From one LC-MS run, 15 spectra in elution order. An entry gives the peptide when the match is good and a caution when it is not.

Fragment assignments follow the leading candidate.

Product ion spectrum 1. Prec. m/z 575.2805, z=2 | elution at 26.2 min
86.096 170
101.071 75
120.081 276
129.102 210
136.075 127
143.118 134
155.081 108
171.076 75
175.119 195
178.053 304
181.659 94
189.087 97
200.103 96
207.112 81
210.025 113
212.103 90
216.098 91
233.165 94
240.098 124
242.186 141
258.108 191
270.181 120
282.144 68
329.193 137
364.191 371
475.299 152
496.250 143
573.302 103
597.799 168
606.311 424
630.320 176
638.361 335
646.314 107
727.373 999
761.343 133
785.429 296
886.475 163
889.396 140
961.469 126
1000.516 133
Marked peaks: 175.119 (y1 +R); 646.314 (y5); 761.343 (y6 +D); 889.396 (y7 +Q); 233.165 (a2); 86.096 (L/I immonium); 101.071 (Q immonium); 120.081 (F immonium)
Candidate: LFQDSTE(cam)PR (tentative, 40%)

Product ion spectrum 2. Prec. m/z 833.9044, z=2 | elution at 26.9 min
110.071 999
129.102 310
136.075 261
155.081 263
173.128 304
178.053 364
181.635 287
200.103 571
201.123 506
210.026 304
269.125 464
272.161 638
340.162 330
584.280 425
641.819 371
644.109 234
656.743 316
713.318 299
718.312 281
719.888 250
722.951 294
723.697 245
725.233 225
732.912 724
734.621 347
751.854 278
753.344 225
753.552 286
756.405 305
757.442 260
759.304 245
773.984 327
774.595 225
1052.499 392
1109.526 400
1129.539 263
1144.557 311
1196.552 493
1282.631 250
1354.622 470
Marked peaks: 584.280 (y6); 713.318 (y7 +E); 1052.499 (y10 +PEL); 1109.526 (y11 +G); 1196.552 (y12 +S); 1354.622 (y14 +SA); 200.103 (b3 +AGA); 129.102 (y1-H2O); 272.161 (AIS internal); 110.071 (H immonium)
Candidate: AGAISASGPELEGAGHS(fo)K (doubtful, 30%) or AGAISASGPELEGAGHSK(fo) (doubtful, 5%)
The peaks do not settle the modification site.

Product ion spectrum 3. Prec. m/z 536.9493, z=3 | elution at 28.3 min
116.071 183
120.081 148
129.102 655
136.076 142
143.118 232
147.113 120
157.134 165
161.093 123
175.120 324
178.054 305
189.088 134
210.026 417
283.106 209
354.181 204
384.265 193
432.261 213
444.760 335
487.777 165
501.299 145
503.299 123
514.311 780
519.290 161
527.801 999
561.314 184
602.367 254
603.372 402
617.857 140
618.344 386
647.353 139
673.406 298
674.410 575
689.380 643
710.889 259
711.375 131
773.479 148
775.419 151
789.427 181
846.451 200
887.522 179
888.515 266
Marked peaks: no assignments
Candidate: no peptide assigned

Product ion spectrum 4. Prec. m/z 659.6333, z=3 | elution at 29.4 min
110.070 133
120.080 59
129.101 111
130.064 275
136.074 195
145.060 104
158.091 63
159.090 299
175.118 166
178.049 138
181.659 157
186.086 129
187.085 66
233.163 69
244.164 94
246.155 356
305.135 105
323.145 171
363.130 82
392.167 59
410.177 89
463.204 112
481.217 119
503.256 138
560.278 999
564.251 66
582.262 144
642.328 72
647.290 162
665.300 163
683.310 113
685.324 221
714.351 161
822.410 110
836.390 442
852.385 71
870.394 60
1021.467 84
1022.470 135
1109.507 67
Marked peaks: 582.262 (y8^2); 129.101 (y1-H2O); 110.070 (H immonium); 120.080 (F immonium); 136.074 (Y immonium)
Candidate: AFVDFFSQC(cam)LH(cam)EEYK (doubtful, 15%) or AFVDFFSQC(cam)LHEE(cam)YK (doubtful, 10%) or AFVDFFSQC(cam)LHE(cam)EYK (doubtful, 10%)
The peaks do not settle the modification site.

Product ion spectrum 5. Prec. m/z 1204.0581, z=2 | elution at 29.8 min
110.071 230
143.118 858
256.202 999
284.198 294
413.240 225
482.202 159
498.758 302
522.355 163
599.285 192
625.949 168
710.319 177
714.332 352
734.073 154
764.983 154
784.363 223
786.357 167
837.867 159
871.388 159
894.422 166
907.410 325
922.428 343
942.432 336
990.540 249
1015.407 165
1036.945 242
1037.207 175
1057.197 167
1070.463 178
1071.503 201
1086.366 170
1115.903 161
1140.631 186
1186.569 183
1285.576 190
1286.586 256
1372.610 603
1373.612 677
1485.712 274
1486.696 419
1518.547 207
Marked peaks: 599.285 (y5); 784.363 (y7 +GQ); 871.388 (y8 +S); 942.432 (y9 +A); 1285.576 (y12 +SQQ); 1372.610 (y13 +S); 1485.712 (y14 +L); 284.198 (b2 +(cam)-LL); 413.240 (b3 +E); 714.332 (b6 +GED); 922.428 (b8 +AH); 710.319 (y6-NH3); 143.118 (a1); 256.202 (a2); 110.071 (H immonium); 1286.586 (y12+i); 1373.612 (y13+i)
Candidate: (cam)-LLEGEDAHLSSQQASGQSYSSR (tentative, 40%)

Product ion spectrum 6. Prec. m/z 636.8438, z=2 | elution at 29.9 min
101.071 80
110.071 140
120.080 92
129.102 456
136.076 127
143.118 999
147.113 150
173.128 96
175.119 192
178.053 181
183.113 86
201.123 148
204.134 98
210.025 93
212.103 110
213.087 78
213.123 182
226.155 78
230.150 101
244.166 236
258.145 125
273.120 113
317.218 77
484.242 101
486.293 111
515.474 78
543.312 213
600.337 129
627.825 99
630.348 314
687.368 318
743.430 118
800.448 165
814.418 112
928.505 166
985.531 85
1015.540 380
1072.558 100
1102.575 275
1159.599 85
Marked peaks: no assignments
Candidate: none found

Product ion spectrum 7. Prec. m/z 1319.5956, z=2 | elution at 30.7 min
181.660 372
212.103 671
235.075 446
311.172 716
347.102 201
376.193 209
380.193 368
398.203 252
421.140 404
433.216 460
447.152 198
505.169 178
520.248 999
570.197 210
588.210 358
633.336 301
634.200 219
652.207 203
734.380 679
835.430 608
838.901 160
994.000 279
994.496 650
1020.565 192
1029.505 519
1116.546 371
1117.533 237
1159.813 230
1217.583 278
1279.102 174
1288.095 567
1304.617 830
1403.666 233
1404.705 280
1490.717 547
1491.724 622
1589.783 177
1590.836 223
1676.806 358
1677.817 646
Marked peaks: 376.193 (y4); 433.216 (y5 +G); 520.248 (y6 +S); 633.336 (y7 +I); 734.380 (y8 +T); 835.430 (y9 +T); 1029.505 (y10 +H(cam)); 1116.546 (y11 +S); 1217.583 (y12 +T); 1304.617 (y13 +S); 1490.717 (y15 +SV); 1589.783 (y16 +V); 1676.806 (y17 +S); 994.000 (y20^2 +PNV); 235.075 (b2 +M(ox)S); 421.140 (b4 +GE); 652.207 (b6 +C(cam)A); 588.210 (b6-CH4SO); 634.200 (b6-H2O); 212.103 (PN internal); 311.172 (PNV internal); 347.102 (GEC(cam) internal); 398.203 (PNVS internal); 994.496 (y20^2+i); 1491.724 (y15+i); 1677.817 (y17+i)
Candidate: M(ox)SGEC(cam)APNVSVSVSTSH(cam)TTISGGGSR (leaning, 75%)

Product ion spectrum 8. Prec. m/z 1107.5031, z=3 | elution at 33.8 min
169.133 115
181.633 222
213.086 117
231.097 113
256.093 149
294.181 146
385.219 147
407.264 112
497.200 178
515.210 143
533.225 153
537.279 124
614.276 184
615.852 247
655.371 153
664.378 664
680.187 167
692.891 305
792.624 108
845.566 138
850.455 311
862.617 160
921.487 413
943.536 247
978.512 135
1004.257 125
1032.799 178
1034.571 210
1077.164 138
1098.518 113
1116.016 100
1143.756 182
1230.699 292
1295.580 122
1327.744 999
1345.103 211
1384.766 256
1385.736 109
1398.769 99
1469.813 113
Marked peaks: 385.219 (y3 +HTK); 850.455 (y7); 921.487 (y8 +A); 1034.571 (y9 +I); 1230.699 (y11 +PV); 615.852 (y11^2); 1327.744 (y12 +P); 664.378 (y12^2); 1398.769 (y13 +A); 1469.813 (y14 +A); 1116.016 (y20^2); 1295.580 (y23^2 +TEE); 1345.103 (y24^2 +V); 533.225 (b6); 655.371 (y12-H2O^2); 256.093 (b3-H2O); 515.210 (b6-H2O); 614.276 (b7-H2O); 213.086 (PD internal); 231.097 (ET internal); 294.181 (PPV internal); 407.264 (PPVI internal)
Candidate: GSETSAVVTEEDDDDE(cam)DAAPPVIAPRPDHTK (doubtful, 5%) or GSETSAVVTEED(cam)DDDEDAAPPVIAPRPDHTK (doubtful, 5%) or GSETSAVVTEEDD(cam)DDEDAAPPVIAPRPDHTK (doubtful, 5%) or GSETSAVVTEEDDD(cam)DEDAAPPVIAPRPDHTK (doubtful, 5%)
The peaks do not settle the modification site.

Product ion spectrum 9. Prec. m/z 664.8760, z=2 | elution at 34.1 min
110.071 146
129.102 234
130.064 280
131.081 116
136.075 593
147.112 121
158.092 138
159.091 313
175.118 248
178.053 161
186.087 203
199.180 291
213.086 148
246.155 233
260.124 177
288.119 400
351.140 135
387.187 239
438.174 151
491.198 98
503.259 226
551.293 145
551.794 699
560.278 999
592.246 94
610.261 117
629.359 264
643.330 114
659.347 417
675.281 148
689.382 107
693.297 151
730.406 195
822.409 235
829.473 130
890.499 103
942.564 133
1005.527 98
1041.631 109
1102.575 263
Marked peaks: 147.112 (y1 +K); 629.359 (y7); 730.406 (y8 +T); 829.473 (y9 +V); 942.564 (y10 +L); 1041.631 (y11 +V); 288.119 (b2 +TE(cam)); 387.187 (b3 +V); 129.102 (y1-H2O); 260.124 (a2)
Candidate: TE(cam)VLVTPAGVASK (tentative, 60%) or (cam)-TEVLVTPAGVASK (doubtful, 10%)
The peaks do not settle the modification site.

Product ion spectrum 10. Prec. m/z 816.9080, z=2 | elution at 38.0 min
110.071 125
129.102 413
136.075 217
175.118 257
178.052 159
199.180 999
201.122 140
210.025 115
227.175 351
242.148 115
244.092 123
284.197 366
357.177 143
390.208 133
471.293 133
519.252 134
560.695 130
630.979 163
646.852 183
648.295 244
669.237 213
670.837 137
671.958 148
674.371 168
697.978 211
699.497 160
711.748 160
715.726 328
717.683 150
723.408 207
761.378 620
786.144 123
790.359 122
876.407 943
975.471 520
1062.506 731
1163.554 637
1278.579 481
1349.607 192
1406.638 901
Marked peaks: 175.118 (y1 +R); 519.252 (y4 +E(cam)TG); 648.295 (y5 +E); 761.378 (y6 +L); 876.407 (y7 +D); 975.471 (y8 +V); 1062.506 (y9 +S); 1163.554 (y10 +T); 1278.579 (y11 +D); 1349.607 (y12 +A); 1406.638 (y13 +G); 227.175 (b2 +IL); 284.197 (b3 +G); 199.180 (a2); 242.148 (LGA internal); 244.092 (GAD internal); 357.177 (LGAD internal)
Candidate: ILGADTSVDLEE(cam)TGR (tentative, 40%)

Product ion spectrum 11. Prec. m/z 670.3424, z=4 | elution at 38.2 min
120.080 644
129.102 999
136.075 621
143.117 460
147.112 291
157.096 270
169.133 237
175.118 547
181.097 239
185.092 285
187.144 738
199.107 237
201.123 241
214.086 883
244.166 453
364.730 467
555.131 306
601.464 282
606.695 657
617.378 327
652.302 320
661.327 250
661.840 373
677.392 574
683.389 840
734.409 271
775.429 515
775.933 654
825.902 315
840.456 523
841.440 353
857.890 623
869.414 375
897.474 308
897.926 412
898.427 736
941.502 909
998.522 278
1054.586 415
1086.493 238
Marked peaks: 175.118 (y1 +R); 677.392 (y6); 840.456 (y7 +Y); 941.502 (y8 +T); 1054.586 (y9 +L); 683.389 (y12^2 +PTL); 775.429 (y14^2 +PS); 143.117 (a1); 136.075 (Y immonium); 775.933 (y14^2+i)
Candidate: (cam)-IPSKDEDADTPSPTLLTYSSSLKR (doubtful, 10%) or IPSKDE(cam)DADTPSPTLLTYSSSLKR (doubtful, 5%) or IPSKDEDAD(cam)TPSPTLLTYSSSLKR (doubtful, 5%) or IPSKDED(cam)ADTPSPTLLTYSSSLKR (doubtful, 5%)
The peaks do not settle the modification site.

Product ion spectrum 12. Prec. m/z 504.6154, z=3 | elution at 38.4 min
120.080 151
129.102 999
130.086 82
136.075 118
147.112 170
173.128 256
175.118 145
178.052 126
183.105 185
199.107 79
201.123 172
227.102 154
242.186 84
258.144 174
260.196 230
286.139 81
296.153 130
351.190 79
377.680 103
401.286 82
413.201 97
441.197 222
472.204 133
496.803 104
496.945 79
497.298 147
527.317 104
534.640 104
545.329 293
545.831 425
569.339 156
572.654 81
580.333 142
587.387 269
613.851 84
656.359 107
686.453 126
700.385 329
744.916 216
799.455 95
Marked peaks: 147.112 (y1 +K); 260.196 (y2 +I); 700.385 (y6); 799.455 (y7 +V); 613.851 (y11^2); 286.139 (b2 +(cam)-VE); 472.204 (b4 +GE); 130.086 (y1-NH3); 242.186 (y2-H2O); 129.102 (a1); 258.144 (a2); 441.197 (PEVD internal)
Candidate: (cam)-VEGEIKVPEVDIK (tentative, 50%) or VE(cam)GEIKVPEVDIK (doubtful, 20%)
The peaks do not settle the modification site.

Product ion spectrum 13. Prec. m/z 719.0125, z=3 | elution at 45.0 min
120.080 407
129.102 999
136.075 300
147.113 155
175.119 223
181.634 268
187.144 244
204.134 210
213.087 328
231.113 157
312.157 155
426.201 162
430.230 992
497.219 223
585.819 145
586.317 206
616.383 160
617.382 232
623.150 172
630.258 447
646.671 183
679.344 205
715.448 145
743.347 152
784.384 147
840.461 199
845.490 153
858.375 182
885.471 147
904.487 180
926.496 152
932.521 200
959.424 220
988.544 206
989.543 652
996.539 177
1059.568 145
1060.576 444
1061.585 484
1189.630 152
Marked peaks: 147.113 (y1 +K); 204.134 (y2 +G); 430.230 (y4 +PE); 885.471 (y8); 630.258 (b5); 743.347 (b6 +I); 858.375 (b7 +D); 959.424 (b8 +T); 129.102 (y1-H2O); 497.219 (b4-H2O); 312.157 (PDV internal); 426.201 (PDVN internal)
Candidate: (cam)-C(cam)PTVDIDTPDVNIEVPEGK (doubtful, 30%)

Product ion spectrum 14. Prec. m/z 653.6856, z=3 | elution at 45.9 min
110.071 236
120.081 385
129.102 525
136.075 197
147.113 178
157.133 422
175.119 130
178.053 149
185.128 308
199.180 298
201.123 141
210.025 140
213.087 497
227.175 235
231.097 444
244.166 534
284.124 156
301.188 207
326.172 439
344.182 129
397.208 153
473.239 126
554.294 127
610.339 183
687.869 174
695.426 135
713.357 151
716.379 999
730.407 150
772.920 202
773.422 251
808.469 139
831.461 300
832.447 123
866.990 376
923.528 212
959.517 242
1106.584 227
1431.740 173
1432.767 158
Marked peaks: 147.113 (y1 +K); 244.166 (y2 +P); 730.407 (y6); 831.461 (y7 +T); 959.517 (y8 +Q); 1106.584 (y9 +F); 610.339 (y10^2 +L); 1431.740 (y12 +PD); 716.379 (y12^2); 772.920 (y13^2 +L); 185.128 (b2 +LA); 129.102 (y1-H2O); 397.208 (b4-H2O); 157.133 (a2); 213.087 (PD internal); 231.097 (TE internal); 284.124 (E(cam)P internal); 301.188 (TAK internal); 326.172 (LPD internal); 344.182 (TEL internal); 473.239 (PDLF internal); 120.081 (F immonium); 773.422 (y13^2+i)
Candidate: LATELPDLFQTAKTE(cam)PK (tentative, 55%) or LATELPDLFQTAK(cam)TEPK (doubtful, 20%)
The peaks do not settle the modification site.

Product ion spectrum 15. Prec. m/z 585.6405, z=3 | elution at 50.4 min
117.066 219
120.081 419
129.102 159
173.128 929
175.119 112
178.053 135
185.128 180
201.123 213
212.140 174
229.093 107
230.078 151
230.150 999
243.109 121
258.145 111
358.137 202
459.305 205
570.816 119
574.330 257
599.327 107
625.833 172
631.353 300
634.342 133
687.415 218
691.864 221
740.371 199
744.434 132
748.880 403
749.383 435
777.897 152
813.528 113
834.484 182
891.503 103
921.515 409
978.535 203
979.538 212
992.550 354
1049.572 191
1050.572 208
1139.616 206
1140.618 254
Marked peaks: 834.484 (y7); 921.515 (y8 +S); 978.535 (y9 +G); 749.383 (y14^2); 258.145 (b3 +SGL); 129.102 (y1-H2O); 117.066 (a2); 230.150 (a3); 120.081 (F immonium); 979.538 (y9+i)
Candidate: SGLLS(fo)SFGGSTGRIM(ox)LK (doubtful, 15%) or SGLLSS(fo)FGGSTGRIM(ox)LK (doubtful, 15%)
The peaks do not settle the modification site.

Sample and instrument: The sample material stems from Mus musculus. Experimental condition: material: keratinocytes; genotype: Cre-inducible TurboID-MAP3K1 transgenic. Proteins were proteolysed with trypsin. MS2 spectra: HCD, acquired on Orbitrap Eclipse.